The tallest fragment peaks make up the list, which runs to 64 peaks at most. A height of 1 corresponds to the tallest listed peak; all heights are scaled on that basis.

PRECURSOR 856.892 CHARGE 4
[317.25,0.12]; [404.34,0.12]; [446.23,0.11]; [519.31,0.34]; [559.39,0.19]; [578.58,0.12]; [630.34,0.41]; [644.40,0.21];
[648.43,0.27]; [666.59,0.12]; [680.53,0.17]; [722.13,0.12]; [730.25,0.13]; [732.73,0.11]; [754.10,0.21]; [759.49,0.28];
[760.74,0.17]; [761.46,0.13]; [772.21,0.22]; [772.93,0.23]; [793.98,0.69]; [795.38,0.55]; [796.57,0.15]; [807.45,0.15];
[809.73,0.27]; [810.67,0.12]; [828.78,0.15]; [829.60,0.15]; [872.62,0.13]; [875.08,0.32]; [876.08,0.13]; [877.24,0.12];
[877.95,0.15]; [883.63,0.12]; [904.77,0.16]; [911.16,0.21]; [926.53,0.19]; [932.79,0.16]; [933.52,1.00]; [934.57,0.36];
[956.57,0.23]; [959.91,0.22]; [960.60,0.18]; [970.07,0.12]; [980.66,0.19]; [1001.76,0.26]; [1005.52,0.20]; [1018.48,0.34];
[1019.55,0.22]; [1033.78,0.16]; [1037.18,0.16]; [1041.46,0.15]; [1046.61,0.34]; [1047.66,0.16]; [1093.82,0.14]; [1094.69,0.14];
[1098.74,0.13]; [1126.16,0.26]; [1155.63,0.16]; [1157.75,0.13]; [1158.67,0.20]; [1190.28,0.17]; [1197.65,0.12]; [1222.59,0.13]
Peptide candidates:
  [iTRAQ8plex]-VDEFPLC[Carbamidomethyl]GHM[Oxidation]VSDEYEQLSSEALEAAR, carrying a sodium ion in place of a proton (+21.982 Da) at an undetermined site	85%
  [iTRAQ8plex]-VDEFPLC[Carbamidomethyl]GH[Oxidation]MVSDEYEQLSSEALEAAR plus a sodium ion in place of a proton (+21.982 Da), site not determined	5%
The site of the modification is ambiguous.
Measured neutral mass: 3423.539 Da
Marked peaks, taking the likeliest candidate:
- 317.25: y3
- 404.34: b1
- 446.23: y4
- 519.31: b2
- 559.39: y5
- 630.34: y6
- 648.43: b3
- 680.53: b9(2+)
- 754.10: b10(2+) or y20(3+)
- 759.49: y7
- 795.38: b4
- 796.57: b4 iso1
- 809.73: y14(2+)
- 904.77: b13(2+)
- 933.52: y9
- 934.57: y9 iso1
- 959.91: y17(2+)
- 1005.52: b6
- 1033.78: y18(2+)
- 1046.61: y10
- 1047.66: y10 iso1
- 1126.16: b16(2+)
- 1190.28: b17(2+)
- 1222.59: b8

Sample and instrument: Organism: Rattus rattus. Sample conditions: material: INS-1E insulinoma cells; strain: INS-1E. The protein sample was treated with trypsin for digestion. How were the spectra acquired? On LTQ Orbitrap Velos, using CID. Expect fragment mass errors of up to 0.5 m/z.